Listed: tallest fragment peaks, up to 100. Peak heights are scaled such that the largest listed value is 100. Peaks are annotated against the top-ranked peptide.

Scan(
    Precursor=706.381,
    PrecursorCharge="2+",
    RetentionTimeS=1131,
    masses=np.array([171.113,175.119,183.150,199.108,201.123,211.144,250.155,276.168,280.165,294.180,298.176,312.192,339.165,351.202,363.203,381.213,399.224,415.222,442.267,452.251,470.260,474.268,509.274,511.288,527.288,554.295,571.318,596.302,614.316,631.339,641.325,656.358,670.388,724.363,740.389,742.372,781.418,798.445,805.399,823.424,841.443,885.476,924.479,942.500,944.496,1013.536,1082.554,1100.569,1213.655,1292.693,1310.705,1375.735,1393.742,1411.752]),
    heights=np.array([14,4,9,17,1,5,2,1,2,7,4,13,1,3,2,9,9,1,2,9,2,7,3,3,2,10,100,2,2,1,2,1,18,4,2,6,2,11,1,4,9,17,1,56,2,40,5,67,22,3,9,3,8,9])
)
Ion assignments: y1 175.119, y2 276.168, y4 474.268, y5 571.318, y6 670.388, y7 798.445, y8 885.476, y9 942.500, y10 1013.536, y11 1100.569, y12 1213.655, y13 1310.705, b2 199.108, b3 312.192, b4 399.224, b5 470.260, b6 527.288, b7 614.316, b8 742.372, b9 841.443, y5-NH3 554.295, y7-NH3 781.418, y11-H2O 1082.554, y13-H2O 1292.693, b3-H2O 294.180, b4-H2O 381.213, b5-H2O 452.251, b6-H2O 509.274, b7-H2O 596.302, b8-H2O 724.363, b9-H2O 823.424, a2 171.113, a5 442.267, p 1411.752, int. PL-CO 183.150, int. LS 201.123, int. PL 211.144, int. PLS-H2O 280.165, int. PLS 298.176
ID: TPLSAGSQVPPTTR - 99%
Mods: none
Chemical formula: C60H102N18O21
Calculated mass: 1410.7467 Da
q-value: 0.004
Source protein: Carbohydrate binding domain cbm49 protein (ACA1_245650, L8GK98)
Position in protein: 265-278
Protein's organism: Acanthamoeba castellanii
Measured neutral mass: 1410.747 Da
Order not shown by the fragments: P11-T12

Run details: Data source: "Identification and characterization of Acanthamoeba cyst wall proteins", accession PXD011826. In terms of species, the sample is from Acanthamoeba castellanii str. Neff. Conditions of this sample: strain: Neff; material: purified mature cyst walls. Proteins were subjected to digestion with trypsin.